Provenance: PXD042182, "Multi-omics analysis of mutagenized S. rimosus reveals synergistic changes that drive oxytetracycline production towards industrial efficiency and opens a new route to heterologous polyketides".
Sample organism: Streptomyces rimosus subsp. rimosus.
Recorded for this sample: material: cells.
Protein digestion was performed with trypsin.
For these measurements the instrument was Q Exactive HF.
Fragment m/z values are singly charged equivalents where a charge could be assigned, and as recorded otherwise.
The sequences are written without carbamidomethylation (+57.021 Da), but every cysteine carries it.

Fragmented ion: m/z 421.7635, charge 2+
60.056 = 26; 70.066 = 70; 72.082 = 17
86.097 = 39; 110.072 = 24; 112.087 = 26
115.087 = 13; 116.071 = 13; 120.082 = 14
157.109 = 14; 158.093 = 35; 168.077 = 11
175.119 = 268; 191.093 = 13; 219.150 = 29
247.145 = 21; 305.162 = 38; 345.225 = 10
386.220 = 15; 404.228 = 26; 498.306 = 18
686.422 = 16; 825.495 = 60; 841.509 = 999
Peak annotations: 175.12 is y1 +R | 345.23 is y3 +LG | 686.42 is y6 +LVE | 498.31 is b4 | 157.11 is y1-H2O | 158.09 is y1-NH3 | 72.08 is imm. V | 86.10 is imm. L/I | 112.09 is imm. R-NH3
Peptide candidates:
* RLVELGR (prob. 0.90)
Formula: C36H67N13O10
Theoretical neutral mass: 841.5134 Da
Error: -1.1 ppm
Bond coverage: 3 of 6
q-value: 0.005
Source protein: Isoleucine--tRNA ligase (ileS, A0ABY3Z8U7)
Residues: 808-814
Taxon: Streptomyces rimosus
Observed mass: 841.512 Da